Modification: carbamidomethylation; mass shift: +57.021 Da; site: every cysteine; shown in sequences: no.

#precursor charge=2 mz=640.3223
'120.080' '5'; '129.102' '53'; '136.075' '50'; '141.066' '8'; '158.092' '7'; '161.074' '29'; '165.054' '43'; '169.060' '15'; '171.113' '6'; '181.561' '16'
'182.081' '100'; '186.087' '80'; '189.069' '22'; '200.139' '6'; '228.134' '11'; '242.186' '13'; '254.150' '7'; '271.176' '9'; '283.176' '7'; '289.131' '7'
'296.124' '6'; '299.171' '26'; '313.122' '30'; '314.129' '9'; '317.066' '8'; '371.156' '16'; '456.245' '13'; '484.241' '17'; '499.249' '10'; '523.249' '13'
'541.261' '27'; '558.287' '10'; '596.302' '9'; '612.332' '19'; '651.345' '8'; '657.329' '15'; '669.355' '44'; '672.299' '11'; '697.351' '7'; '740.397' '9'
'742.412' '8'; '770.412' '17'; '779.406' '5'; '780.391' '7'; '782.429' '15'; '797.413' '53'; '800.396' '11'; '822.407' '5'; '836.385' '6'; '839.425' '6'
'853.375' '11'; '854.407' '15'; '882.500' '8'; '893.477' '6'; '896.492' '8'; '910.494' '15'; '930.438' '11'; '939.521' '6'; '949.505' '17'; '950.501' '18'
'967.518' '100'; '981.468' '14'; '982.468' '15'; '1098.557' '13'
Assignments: 136.075 imm. Y, 158.092 a2, 161.074 internal GM-CO, 169.060 b2-NH3, 171.113 internal GL, 182.081 y1, 186.087 b2, 189.069 internal GM, 200.139 internal NI-CO, 228.134 internal NI, 242.186 internal IK, 271.176 a3, 299.171 b3, 313.122 y2, 371.156 internal PSEG, 484.241 internal PSEGL, 541.261 internal PSEGLG, 740.397 b7, 779.406 b8-H2O, 780.391 b8-NH3, 797.413 b8, 853.375 y8, 882.500 a9, 893.477 b9-NH3, 910.494 b9, 939.521 a10, 949.505 b10-H2O, 950.501 b10-NH3, 967.518 b10, 981.468 y9, 982.468 y9+i, 1098.557 b11
Ranked matches: {"ANIKPSEGLGMY": "99%"}
Modified residues: none | Mass error: +1.7 ppm | Explained intensity: 64% | Bond coverage: 8 of 11 | Organism: Homo sapiens | Neutral mass: 1278.630 Da | Residues the ladder does not order: A1-N2, P5-E7

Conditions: Organism of origin: Homo sapiens. Sarkosyl-insoluble, pronase-treated TDP-43 filaments dissolved in HFIP, reduced, alkylated, chymotrypsin-digested, STAGE-tip fractionated; nanoLC C18 (HSS T3) on Orbitrap Eclipse, DDA HCD MS2. Proteins were cut into peptides with chymotrypsin. The instrument in this experiment was Orbitrap Eclipse; ions were fragmented by HCD.